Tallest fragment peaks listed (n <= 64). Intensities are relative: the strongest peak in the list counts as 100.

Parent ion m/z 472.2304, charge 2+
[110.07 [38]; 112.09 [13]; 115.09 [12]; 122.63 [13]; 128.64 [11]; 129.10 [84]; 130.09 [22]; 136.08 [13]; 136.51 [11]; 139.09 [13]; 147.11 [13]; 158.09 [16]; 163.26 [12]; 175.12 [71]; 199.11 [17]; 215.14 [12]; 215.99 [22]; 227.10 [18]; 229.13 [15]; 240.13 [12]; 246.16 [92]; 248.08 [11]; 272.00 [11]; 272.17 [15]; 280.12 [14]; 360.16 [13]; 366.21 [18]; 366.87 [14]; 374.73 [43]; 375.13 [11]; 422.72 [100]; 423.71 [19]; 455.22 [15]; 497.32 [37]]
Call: no reliable match
Observed mass: 942.446 Da

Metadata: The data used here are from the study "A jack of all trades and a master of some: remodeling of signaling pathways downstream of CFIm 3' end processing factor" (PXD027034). Species sampled: Homo sapiens. The sample: material: cultured cells (cell line). Source instrument: Q Exactive HF.